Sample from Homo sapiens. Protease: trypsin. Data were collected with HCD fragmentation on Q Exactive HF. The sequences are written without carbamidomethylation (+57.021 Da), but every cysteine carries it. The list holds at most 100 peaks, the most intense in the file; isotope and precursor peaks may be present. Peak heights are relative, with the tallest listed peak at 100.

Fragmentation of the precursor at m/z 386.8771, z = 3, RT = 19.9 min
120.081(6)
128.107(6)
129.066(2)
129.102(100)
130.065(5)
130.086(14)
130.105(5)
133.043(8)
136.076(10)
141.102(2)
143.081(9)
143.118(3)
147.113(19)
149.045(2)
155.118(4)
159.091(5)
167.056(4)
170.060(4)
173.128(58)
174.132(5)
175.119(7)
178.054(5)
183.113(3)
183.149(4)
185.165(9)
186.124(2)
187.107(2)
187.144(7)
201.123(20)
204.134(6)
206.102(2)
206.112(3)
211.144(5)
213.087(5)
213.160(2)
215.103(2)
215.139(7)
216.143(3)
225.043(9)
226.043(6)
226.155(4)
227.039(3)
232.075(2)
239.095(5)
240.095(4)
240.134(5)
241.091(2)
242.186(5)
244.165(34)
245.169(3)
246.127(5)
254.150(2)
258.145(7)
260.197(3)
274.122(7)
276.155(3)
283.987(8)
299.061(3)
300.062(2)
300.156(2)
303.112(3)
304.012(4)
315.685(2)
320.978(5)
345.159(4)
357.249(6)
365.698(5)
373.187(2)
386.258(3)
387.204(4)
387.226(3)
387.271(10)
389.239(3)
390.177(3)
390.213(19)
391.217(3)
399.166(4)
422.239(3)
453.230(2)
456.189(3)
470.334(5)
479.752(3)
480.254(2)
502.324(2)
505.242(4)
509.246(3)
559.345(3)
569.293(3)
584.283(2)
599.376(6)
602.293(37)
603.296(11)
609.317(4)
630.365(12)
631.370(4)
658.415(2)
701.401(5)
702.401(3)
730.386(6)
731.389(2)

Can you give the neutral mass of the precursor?
Mass (neutral) 1157.609 Da, computed as (m/z − 1.00728) × 3.

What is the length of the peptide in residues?
Its length is 10 residues.

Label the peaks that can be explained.
147.113: y1 +K | 204.134: y2 +G | 390.213: y3 +W | 505.242: y4 +D | 602.293: y5 +P | 730.386: y6 +K | 365.698: y6²⁺ | 422.239: y7²⁺ +L | 479.752: y8²⁺ +D | 201.123: b2 +TV | 129.102: y1-H2O | 130.086: y1-NH3 | 186.124: y2-H2O | 187.107: y2-NH3 | 373.187: y3-NH3 | 584.283: y5-H2O | 183.113: b2-H2O | 173.128: a2 | 399.166: PDW internal | 456.189: PDWG internal | 159.091: Imm-W | 130.105: y1-H2O 13C | 174.132: a2 13C | 391.217: y3 13C | 480.254: y8²⁺ 13C | 603.296: y5 13C | 731.389: y6 13C

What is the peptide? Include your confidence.
TVDLKPDWGK
Confidence: confident, 99%
Apparently also in the isolation window: AACLLPK [z=2] - 143.081: b2 | 244.165: y2 | 303.112: b3 | 357.249: y3 | 470.334: y4 | 630.365: y5 | 701.401: y6